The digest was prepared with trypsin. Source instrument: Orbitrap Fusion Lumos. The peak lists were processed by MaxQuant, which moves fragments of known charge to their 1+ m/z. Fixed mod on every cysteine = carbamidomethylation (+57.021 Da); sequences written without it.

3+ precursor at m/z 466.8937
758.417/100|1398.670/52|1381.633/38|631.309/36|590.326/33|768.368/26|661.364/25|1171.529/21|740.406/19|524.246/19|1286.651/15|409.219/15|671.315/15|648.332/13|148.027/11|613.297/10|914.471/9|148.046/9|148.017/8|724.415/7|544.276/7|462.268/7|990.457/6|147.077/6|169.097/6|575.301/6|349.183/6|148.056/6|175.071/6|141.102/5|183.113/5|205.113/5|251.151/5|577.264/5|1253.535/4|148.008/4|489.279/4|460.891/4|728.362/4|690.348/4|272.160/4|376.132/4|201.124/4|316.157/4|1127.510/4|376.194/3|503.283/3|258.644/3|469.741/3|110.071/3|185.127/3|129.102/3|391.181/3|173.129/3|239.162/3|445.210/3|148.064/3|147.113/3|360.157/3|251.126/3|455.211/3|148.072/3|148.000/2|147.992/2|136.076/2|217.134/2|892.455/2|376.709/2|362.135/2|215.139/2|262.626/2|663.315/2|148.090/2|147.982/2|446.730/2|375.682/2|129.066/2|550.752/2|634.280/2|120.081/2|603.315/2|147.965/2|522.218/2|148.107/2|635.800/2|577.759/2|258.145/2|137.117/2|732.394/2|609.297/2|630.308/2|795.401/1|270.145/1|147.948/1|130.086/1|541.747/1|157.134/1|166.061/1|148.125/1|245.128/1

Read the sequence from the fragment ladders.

A neutral mass of 1397.659 Da follows from the precursor at m/z 466.8937 with charge 3+.

y series, C-terminal end first, starting from the mass of water plus a proton (19.018):
y1 185.127: +166.109 = R(+10.01)
y2 272.160: +87.033 = S
y3 409.219: +137.059 = H
y4 524.246: +115.027 = D
y5 671.315: +147.069 = F
y6 768.368: +97.053 = P
Delta mass, final y ion to intact peptide (MH+): 630.30 = unidentified residues

Reading from the N-terminal end, the b series starts at a proton (1.007):
b? 445.210: +444.203 = unidentified residues
b? 544.276: +99.066 = V
b? 631.309: +87.033 = S
b? 728.362: +97.053 = P
b? 990.457: +262.095 = a gap consistent with D + F, or M + M
b? 1127.510: +137.053 = H
MH+ minus water minus the last b ion: 253.15 = a gap consistent with P + R

Partial sequence: {444.203}VSPFDHSR[+10.0083].

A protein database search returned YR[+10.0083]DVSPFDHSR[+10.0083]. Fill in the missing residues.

444.203: YR[+10.0083]D, 444.200 by calculation
Its calculated mass is 1397.659 Da, and the precursor gives 1397.659.

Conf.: 99%
What each peak is: precursor 1398.670; b5 631.309; y6 768.368; y4 524.246; y3 409.219; y5 671.315; b5-H2O 613.297; b4 544.276; b8 990.457; y3++ 205.113; precursor-H2O+++ 460.891; b6 728.362; y2 272.160; b5++ 316.157; b9 1127.510; immonium H 110.071; y1 185.127; b3 445.210; int. PFD 360.157; immonium Y 136.076; y4++ 262.626; y6-H2O++ 375.682; immonium F 120.081; a5 603.315; y10-H2O++ 609.297